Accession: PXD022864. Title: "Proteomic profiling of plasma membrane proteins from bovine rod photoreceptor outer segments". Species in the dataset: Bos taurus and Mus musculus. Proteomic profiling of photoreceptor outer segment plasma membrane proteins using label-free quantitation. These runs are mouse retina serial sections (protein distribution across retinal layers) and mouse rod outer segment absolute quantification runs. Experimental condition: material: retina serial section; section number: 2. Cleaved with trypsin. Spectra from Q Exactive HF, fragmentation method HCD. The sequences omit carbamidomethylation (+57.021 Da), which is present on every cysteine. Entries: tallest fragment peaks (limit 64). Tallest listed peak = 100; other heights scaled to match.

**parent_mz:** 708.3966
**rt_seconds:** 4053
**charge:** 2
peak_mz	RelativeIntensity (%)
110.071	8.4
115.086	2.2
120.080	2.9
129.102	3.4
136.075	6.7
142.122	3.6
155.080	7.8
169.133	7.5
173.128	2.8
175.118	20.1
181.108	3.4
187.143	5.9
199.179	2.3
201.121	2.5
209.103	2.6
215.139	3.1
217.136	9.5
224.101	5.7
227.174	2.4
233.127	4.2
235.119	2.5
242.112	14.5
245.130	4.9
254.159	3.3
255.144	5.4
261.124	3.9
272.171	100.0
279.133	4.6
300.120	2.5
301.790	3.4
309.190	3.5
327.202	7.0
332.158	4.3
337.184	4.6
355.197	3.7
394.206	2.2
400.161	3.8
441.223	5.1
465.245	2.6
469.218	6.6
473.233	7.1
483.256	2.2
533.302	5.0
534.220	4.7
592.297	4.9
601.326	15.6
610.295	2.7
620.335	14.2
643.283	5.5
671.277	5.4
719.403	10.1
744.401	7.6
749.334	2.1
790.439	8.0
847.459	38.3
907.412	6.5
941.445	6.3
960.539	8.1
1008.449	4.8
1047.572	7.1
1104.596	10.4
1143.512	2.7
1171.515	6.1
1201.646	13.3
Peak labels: 175.12 y1 +R, 533.30 y5, 620.34 y6 +S, 719.40 y7 +V, 790.44 y8 +A, 847.46 y9 +G, 960.54 y10 +L, 1047.57 y11 +S, 1104.60 y12 +G, 1201.65 y13 +P, 601.33 y13 2+, 215.14 b2 +LT, 187.14 a2, 224.10 internal PGS-H2O, 242.11 internal PGS, 355.20 internal PGSL, 483.26 internal PGSLGA
Proposed peptides:
- LTPGSLGAVSSALSR: 0.99
PTMs: none
Molecular formula: C60H106N18O21
Precursor mass error: +0.5 ppm
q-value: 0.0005
Protein: Retinal guanylyl cyclase 1 (Gucy2e, P52785)
Position in protein: 109-123
Termini: one end was not made by the enzyme